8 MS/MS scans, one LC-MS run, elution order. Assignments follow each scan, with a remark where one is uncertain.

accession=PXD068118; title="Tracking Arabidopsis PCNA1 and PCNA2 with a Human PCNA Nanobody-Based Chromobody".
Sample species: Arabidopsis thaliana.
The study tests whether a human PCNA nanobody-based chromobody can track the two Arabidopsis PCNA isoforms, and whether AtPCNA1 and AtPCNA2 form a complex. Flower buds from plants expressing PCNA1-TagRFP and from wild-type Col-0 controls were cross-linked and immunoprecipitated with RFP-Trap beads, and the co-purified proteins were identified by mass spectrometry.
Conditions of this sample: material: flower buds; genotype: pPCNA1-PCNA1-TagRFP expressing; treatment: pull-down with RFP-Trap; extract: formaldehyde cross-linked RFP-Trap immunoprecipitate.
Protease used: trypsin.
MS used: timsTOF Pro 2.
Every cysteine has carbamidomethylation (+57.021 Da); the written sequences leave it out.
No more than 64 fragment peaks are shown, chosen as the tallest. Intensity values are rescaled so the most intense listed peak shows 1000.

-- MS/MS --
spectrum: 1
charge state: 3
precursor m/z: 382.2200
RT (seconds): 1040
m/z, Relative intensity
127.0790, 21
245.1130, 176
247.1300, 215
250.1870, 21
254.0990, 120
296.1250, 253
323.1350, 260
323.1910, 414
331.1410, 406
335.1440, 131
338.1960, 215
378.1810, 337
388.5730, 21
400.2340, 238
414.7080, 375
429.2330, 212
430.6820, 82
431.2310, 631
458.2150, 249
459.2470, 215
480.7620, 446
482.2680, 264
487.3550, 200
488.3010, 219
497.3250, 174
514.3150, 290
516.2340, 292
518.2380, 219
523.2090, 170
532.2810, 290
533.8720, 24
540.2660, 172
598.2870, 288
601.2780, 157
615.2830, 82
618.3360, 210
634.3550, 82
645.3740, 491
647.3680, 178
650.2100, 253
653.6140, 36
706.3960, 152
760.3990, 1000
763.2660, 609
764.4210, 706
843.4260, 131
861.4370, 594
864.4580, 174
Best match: AIVTDLN(deam)NKR - 80%; AIVTDLNN(deam)KR - 10%
Positional isomers that this scan does not fully resolve.
Observed mass: 1143.638 Da
Peaks accounted for (top candidate): 532.2810 y4 | 645.3740 y5 | 323.1910 y5++ | 760.3990 y6 | 861.4370 y7 | 431.2310 y7++ | 480.7620 y8++ | 400.2340 y3-NH3 | 843.4260 y7-H2O | 482.2680 b5-H2O

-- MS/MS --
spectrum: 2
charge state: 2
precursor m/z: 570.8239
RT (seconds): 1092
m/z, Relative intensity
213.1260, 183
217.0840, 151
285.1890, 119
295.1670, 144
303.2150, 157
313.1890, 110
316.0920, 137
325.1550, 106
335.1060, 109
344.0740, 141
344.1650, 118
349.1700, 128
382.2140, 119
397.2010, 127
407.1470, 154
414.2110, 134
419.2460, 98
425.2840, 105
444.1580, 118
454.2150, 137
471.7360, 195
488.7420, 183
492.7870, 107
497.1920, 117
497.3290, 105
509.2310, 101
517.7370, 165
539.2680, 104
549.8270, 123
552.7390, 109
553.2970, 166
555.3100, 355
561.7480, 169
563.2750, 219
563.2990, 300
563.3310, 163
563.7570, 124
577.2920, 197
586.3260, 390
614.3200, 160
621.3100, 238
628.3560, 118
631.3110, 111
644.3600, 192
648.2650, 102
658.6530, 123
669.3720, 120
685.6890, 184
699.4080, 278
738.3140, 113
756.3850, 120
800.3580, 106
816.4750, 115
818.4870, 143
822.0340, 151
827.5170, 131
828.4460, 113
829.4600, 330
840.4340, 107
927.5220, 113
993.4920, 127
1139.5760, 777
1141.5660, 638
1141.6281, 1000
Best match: VGGVEIPAN(deam)KR - 70%; something else - 30%
Observed mass: 1139.633 Da
Peaks accounted for: 303.2150 y2 | 586.3260 y5 | 699.4080 y6 | 828.4460 y7 | 927.5220 y8 | 492.7870 y9++ | 313.1890 b4 | 555.3100 b6 | 285.1890 a4

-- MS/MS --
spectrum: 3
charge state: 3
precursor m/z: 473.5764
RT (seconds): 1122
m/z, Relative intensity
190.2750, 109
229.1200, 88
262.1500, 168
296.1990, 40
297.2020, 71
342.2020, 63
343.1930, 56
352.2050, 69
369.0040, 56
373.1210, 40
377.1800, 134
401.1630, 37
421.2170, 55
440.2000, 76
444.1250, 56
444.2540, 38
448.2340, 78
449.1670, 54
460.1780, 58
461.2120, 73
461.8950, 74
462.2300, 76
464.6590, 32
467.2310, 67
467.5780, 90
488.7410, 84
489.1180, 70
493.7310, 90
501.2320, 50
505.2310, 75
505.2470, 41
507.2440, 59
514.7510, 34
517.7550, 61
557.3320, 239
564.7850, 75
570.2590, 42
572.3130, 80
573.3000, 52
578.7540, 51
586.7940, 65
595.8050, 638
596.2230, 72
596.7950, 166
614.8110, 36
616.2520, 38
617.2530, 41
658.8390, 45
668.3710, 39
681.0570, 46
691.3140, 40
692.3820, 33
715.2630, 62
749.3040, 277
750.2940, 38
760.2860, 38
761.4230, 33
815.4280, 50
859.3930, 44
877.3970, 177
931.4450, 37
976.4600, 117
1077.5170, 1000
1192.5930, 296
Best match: DIITVKDEQN(deam)SR - 98%
Taxon: Arabidopsis thaliana
Observed mass: 1417.707 Da
Peaks accounted for: 262.1500 y2 | 377.1800 y3 | 505.2310 y4 | 749.3040 y6 | 877.3970 y7 | 976.4600 y8 | 488.7410 y8++ | 1077.5170 y9 | 595.8050 y10++ | 229.1200 b2 | 342.2020 b3 | 617.2530 y5-NH3 | 859.3930 y7-H2O | 586.7940 y10-H2O++ | 467.5780 parent-H2O+++ | 501.2320 int KDEQ

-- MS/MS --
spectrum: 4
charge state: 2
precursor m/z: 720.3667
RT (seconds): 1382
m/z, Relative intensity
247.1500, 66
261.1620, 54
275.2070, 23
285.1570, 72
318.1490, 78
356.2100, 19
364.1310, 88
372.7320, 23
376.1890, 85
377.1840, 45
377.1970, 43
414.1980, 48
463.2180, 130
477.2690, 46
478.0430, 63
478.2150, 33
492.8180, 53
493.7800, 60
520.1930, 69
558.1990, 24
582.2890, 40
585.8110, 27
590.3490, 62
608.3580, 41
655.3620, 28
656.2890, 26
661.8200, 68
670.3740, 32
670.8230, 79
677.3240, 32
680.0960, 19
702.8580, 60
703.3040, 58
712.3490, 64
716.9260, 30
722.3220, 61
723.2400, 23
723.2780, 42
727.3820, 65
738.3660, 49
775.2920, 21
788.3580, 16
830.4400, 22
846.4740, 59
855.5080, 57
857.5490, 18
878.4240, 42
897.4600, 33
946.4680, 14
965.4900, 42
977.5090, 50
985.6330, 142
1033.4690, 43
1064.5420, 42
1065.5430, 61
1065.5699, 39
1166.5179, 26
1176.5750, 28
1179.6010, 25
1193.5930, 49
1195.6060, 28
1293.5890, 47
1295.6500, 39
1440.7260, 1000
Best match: VFESMQQLSN(deam)KK - 90%
Observed mass: 1438.719 Da
Peaks accounted for: 275.2070 y2 | 477.2690 y4 | 590.3490 y5 | 846.4740 y7 | 977.5090 y8 | 1064.5420 y9 | 1193.5930 y10 | 670.8230 y11++ | 376.1890 b3 | 463.2180 b4 | 722.3220 b6 | 1293.5890 b11 | 1176.5750 y10-NH3 | 661.8200 y11-H2O++ | 1033.4690 b9-NH3

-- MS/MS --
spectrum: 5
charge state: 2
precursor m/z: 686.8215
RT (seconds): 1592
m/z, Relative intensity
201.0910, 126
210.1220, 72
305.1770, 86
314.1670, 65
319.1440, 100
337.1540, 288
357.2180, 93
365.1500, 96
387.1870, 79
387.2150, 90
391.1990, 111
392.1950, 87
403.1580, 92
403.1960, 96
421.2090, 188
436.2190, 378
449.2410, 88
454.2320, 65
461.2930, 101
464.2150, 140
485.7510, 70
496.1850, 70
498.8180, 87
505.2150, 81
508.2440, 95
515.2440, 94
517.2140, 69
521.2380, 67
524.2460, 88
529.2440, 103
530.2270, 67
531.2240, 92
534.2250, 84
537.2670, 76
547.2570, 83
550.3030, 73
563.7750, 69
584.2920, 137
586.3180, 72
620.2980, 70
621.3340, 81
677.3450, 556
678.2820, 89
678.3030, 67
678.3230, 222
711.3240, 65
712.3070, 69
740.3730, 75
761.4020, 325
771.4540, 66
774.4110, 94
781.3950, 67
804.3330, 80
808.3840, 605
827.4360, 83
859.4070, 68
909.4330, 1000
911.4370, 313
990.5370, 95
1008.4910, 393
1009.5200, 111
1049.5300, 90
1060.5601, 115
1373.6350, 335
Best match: GSGYVTMGSIN(deam)SAK - 80%; something else - 20%
Observed mass: 1371.628 Da
Peaks accounted for: 305.1770 y3 | 677.3450 y7 | 808.3840 y8 | 909.4330 y9 | 1008.4910 y10 | 365.1500 b4 | 464.2150 b5 | 547.2570 b6-H2O | 678.2820 b7-H2O | 436.2190 a5 | 678.3030 parent-NH3++ | 387.1870 int IN(deam)SA | 421.2090 int GYVT

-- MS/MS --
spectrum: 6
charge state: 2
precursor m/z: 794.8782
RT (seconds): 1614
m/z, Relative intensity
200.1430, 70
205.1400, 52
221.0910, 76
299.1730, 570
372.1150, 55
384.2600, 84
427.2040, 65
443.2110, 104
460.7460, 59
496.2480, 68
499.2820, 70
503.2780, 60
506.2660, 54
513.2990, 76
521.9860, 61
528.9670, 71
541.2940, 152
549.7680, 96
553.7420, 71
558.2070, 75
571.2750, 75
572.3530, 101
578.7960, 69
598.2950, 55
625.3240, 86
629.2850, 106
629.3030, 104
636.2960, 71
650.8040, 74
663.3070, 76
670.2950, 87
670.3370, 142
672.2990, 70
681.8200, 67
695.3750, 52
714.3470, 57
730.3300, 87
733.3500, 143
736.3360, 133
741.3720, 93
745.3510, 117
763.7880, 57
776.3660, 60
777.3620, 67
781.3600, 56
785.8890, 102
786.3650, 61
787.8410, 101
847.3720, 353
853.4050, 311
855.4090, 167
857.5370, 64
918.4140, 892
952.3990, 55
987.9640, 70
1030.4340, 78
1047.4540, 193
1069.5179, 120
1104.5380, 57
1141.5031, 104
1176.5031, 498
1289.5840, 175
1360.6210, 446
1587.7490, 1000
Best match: VQALEEANN(deam)DLENK via the M+1 peak - 90%
Taxon: Homo sapiens
Observed mass: 1587.742 Da (M+1 peak)
Peaks accounted for: 503.2780 y4 | 847.3720 y7 | 918.4140 y8 | 1047.4540 y9 | 1176.5031 y10 | 1289.5840 y11 | 1360.6210 y12 | 299.1730 b3 | 541.2940 b5 | 670.3370 b6 | 741.3720 b7 | 855.4090 b8 | 1030.4340 y9-NH3 | 636.2960 y11-H2O++ | 672.2990 y12-NH3++ | 736.3360 y13-NH3++ | 200.1430 a2 | 513.2990 a5 | 1587.7490 parent | 443.2110 int ALEE

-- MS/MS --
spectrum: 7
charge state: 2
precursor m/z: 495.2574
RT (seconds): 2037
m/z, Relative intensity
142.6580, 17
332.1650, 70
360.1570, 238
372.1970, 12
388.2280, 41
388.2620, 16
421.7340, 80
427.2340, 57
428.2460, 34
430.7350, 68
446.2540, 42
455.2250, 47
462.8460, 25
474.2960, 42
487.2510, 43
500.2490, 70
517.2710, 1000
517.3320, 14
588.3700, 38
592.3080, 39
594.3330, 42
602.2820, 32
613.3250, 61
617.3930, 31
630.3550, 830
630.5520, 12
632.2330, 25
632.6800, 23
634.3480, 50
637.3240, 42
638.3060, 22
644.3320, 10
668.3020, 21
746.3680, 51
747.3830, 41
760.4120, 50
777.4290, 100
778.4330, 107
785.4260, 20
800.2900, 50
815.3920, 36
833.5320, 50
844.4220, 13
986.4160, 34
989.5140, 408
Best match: (+26)-EGFIENVR - 65%; something else - 35%
Observed mass: 988.500 Da
Peaks accounted for: 388.2280 y3 | 517.2710 y4 | 630.3550 y5 | 777.4290 y6 | 360.1570 b3 | 602.2820 b5 | 815.3920 b7 | 500.2490 y4-NH3 | 613.3250 y5-NH3 | 455.2250 b4-H2O | 332.1650 a3

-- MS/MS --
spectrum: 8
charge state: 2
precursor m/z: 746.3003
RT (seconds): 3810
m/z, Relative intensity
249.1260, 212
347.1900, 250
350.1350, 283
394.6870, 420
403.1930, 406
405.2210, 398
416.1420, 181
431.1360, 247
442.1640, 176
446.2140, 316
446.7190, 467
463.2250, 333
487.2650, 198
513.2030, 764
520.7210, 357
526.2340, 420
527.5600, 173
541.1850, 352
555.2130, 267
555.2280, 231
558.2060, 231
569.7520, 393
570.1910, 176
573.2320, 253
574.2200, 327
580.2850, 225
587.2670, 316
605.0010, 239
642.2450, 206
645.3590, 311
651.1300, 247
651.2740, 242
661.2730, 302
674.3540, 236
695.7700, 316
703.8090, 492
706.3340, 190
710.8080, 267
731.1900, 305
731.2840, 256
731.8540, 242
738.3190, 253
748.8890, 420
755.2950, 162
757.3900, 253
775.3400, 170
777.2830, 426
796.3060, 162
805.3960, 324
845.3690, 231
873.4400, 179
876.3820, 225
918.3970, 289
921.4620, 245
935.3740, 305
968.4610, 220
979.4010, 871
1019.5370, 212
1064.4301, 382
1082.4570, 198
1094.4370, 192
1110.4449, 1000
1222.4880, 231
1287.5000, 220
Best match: ADDGGDTVTFMFES - 65%; something else - 35%
Observed mass: 1490.586 Da
Peaks accounted for: 513.2030 y4 | 416.1420 b5 | 731.2840 b8 | 979.4010 b10 | 1110.4449 b11